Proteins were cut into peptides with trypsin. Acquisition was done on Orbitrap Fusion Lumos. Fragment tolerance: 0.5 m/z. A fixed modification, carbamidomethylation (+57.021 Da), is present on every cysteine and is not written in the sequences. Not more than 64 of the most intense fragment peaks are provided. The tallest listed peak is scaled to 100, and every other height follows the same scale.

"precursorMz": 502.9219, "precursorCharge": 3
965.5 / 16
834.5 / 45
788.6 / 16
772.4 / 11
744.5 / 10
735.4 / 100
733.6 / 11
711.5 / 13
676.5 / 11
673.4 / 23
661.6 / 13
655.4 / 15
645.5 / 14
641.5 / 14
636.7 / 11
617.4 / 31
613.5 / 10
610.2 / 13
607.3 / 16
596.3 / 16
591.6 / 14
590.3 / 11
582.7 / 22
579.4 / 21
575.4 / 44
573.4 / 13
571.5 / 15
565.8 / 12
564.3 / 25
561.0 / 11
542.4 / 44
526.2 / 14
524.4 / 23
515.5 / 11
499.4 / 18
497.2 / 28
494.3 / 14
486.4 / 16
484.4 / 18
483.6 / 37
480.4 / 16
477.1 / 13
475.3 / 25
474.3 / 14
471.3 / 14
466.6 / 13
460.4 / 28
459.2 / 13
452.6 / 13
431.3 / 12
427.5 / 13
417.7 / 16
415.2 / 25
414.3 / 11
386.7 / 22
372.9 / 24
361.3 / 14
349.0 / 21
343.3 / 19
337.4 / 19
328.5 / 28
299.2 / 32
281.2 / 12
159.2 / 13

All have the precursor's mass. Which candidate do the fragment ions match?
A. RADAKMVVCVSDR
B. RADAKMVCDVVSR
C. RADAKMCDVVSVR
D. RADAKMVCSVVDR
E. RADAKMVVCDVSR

RADAKMVCDVVSR (B). Matched fragment ions of the b and y series: 15 for A, 19 for B, 16 for C, 15 for D and 16 for E.

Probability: 99%
Fragment matches: 361.3 -> y3; 460.4 -> y4; 575.4 -> y5; 735.4 -> y6; 834.5 -> y7; 417.7 -> y7^2+; 965.5 -> y8; 483.6 -> y8^2+; 343.3 -> b3; 414.3 -> b4; 542.4 -> b5; 673.4 -> b6; 337.4 -> b6^2+; 772.4 -> b7; 386.7 -> b7^2+; 655.4 -> b6-H2O; 515.5 -> b9-H2O^2+; 524.4 -> b5-H2O or b9^2+; 497.2 -> precursor-H2O^3+